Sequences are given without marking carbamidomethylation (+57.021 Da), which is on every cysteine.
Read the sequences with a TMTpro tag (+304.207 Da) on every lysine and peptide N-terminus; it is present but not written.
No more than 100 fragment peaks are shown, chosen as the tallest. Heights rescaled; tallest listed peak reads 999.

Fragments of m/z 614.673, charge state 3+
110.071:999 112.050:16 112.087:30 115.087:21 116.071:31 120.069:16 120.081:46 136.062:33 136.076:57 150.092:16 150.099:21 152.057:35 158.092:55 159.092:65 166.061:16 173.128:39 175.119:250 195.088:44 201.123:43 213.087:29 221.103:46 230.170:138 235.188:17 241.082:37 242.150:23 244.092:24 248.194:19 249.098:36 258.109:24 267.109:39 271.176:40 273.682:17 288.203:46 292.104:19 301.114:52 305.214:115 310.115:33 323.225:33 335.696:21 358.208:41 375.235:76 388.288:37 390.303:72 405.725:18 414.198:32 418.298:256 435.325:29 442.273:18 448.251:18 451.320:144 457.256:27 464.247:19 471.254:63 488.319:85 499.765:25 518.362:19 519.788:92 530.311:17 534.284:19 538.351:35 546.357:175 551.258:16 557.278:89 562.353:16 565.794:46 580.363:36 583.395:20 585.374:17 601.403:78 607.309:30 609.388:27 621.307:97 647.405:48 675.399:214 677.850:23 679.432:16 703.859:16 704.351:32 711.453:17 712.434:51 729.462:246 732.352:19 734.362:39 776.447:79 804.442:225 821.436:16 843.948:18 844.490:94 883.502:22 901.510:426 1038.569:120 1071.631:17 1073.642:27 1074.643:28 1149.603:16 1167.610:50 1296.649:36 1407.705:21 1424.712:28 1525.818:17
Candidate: LQEEHGDQLLSIR
Probability: 99%
PTMs: only the fixed ones | Chemical formula: C73[13C]7H133N21[15N]2O26 | Bond coverage: 12 of 12 | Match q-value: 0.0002 | Species: Homo sapiens | Order not fixed by the main ion series: none
Peak annotations: imm. H at 110.071, y8 at 901.510, b1 at 418.298, y1 at 175.119, y6 at 729.462, b4 at 804.442, b3 at 675.399, b2 at 546.357, y9 at 1038.569, cleaved tag at 305.214, b8++ at 621.307, y7 at 844.490, y9++ at 519.788, b7++ at 557.278, y4 at 488.319, a4 at 776.447, y5 at 601.403, y3 at 375.235, a1 at 390.303, b5++ at 471.254, y1-NH3 at 158.092, internal-GDQ at 301.114, y6-NH3 at 712.434, y10 at 1167.610, a3 at 647.405, y2 at 288.203, internal-HG at 195.088, internal-LS at 201.123, y3-NH3 at 358.208, y2-NH3 at 271.176, internal-EH at 267.109, internal-LS-CO at 173.128, internal-EH-H2O at 249.098, y11 at 1296.649, internal-HGD at 310.115, internal-GDQL at 414.198, y12-NH3++ at 704.351, imm. R-NH3 at 112.087, y12 at 1424.712, b6++ at 499.765, internal-DQ at 244.092, internal-QE at 258.109, internal-QL at 242.150, b9++ at 677.850, y8-H2O at 883.502, y5-H2O at 583.395, a2 at 518.362, y6-H2O at 711.453, y10-H2O at 1149.603, y12-H2O++ at 703.859

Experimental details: Sample source (organism): Homo sapiens. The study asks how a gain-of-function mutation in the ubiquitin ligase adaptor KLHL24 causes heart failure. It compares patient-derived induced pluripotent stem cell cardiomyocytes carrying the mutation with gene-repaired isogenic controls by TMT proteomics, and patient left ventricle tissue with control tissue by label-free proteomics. Proteins were proteolysed with trypsin. Recorded with HCD fragmentation (instrument: Orbitrap Exploris 480).